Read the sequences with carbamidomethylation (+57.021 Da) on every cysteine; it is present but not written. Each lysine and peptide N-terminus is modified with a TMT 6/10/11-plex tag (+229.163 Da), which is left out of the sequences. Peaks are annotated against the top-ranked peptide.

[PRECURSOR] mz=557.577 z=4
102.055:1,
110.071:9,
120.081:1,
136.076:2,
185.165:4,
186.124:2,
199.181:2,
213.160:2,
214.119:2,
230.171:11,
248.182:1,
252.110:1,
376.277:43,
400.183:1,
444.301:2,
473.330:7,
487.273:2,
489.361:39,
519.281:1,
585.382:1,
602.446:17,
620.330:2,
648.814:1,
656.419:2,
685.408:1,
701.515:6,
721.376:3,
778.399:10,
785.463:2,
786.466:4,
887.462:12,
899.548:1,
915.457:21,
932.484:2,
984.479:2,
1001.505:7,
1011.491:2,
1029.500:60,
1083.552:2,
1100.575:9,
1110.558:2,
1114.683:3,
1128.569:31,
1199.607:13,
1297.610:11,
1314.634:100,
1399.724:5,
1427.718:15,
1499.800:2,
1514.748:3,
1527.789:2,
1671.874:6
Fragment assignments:
y1: 376.28
y2: 489.36
y3: 602.45
y4: 701.52
b3: 519.28
b4: 620.33
b5: 721.38
b6: 778.40
b7: 915.46
b8: 1029.50
b9: 1128.57
b10: 1199.61
b11: 1314.63
b12: 1427.72
b8-H2O: 1011.49
b9-H2O: 1110.56
b11-NH3: 1297.61
b11-H2O^2: 648.81
a7: 887.46
a8: 1001.51
a9: 1100.58
a12: 1399.72
int(LV-CO): 185.17
int(NV-CO): 186.12
int(LV): 213.16
int(NV): 214.12
int(HN): 252.11
int(NVAD): 400.18
immonium H: 110.07
whole tag: 230.17
Proposed peptide: GTMTTGHNVADLVVILK
Probability: 99%
Mods: only the fixed ones
Monoisotopic mass: 2226.2812 Da
Backbone bonds with an ion: 14 of 16
From protein: Interleukin enhancer-binding factor 2 (ILF2, Q12905)
Organism: Homo sapiens
Observed mass: 2226.279 Da

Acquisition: In terms of species, the sample is from Homo sapiens. The sample: strain: iPSC line with NKX2-1 GFP and SFTPC tdTomato reporters; material: iPSC-derived alveolar epithelial type 2 cells; genotype: doxycycline-inducible KRAS G12D in AAVS1; extract: whole proteome; tmt mix: doxycycline vs vehicle. The protease used was trypsin. Mass spectrometer: Q Exactive HF-X. Fragment m/z values are singly charged equivalents where a charge could be assigned, and as recorded otherwise.